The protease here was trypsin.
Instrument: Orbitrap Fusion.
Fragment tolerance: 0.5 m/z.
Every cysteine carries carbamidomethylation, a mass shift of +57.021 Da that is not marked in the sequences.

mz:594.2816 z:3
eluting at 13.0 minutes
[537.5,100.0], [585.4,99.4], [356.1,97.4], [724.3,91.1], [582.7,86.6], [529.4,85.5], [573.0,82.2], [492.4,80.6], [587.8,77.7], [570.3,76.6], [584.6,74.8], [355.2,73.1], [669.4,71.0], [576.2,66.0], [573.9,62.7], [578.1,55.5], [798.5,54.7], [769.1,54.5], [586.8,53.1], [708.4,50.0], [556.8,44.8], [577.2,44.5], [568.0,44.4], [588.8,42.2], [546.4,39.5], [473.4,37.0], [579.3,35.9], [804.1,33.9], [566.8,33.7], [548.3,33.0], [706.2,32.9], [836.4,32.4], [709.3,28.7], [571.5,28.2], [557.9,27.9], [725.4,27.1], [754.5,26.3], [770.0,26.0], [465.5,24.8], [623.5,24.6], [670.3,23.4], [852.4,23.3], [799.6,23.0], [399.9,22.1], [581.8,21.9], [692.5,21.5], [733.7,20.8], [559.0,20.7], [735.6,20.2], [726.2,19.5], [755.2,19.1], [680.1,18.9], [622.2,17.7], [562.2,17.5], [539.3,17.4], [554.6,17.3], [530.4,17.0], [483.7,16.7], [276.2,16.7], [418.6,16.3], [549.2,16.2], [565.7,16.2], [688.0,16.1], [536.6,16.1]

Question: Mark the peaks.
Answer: 276.2 y2, 708.4 y6, 836.4 y7, 492.4 y8++, 570.3 b6, 669.4 b7, 798.5 b8, 399.9 b8++, 473.4 b9++, 537.5 b10++, 565.7 b11++, 623.5 b12++, 688.0 b13++, 804.1 b15++, 556.8 y9++ or y15+++, 571.5 b6 isotope, 670.3 b7 isotope, 709.3 y6 isotope, 799.6 b8 isotope

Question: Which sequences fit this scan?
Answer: IRGGSVVEM[+15.9949]QGDEMTR [0.95]

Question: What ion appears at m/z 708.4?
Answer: At m/z 708.4: y6, corresponding to the last 6 residues (GDEMTR), charge 1+.